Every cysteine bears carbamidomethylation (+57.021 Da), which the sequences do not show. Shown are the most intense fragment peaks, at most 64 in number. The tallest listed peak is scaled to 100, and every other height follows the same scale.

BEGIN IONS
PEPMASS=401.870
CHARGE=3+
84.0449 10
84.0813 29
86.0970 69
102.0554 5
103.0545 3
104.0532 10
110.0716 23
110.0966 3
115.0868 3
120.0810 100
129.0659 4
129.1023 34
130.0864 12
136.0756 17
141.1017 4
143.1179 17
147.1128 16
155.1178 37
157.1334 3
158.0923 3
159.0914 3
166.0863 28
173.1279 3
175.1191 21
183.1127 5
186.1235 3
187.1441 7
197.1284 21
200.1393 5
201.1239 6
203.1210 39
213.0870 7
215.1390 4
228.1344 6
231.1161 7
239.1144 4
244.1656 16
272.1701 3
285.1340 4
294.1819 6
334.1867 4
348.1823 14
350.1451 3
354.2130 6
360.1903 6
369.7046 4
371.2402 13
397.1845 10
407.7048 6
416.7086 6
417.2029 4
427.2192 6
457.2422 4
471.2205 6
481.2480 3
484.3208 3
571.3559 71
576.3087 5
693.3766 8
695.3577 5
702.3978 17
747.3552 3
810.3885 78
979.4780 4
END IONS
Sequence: [-17.0265]-QLFHTHYFK
Estimated confidence: 0.99
Chemical formula: C60H78N14O13 | Monoisotopic mass: 1202.5873 Da | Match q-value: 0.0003 | Source protein: Glycerol-3-phosphate dehydrogenase [NAD(+)] (NEMVEDRAFT_v1g211642, A7SFV6) | Protein's organism: Nematostella vectensis
Fragment matches: y1 (147.1128), y2 (294.1819), y3 (457.2422), y5 (695.3577), y5^2 (348.1823), y6^2 (416.7086), y7 (979.4780), b6 (747.3552), y1-H2O (129.1023), y1-NH3 (130.0864), y6-H2O^2 (407.7048), a1 (84.0449), a2 (197.1284), imm(K-NH3) (84.0813), imm(L/I) (86.0970), imm(H) (110.0716), imm(F) (120.0810), imm(Y) (136.0756)

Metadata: Sampled organism(s): Nematostella vectensis. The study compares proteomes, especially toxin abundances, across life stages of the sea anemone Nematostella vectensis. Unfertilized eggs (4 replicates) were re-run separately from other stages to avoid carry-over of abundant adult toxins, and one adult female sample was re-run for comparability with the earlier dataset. The protein sample was treated with trypsin for digestion. Data acquired on Q Exactive. Processing: isotope clusters collapsed and converted to charge 1; other peaks left as measured.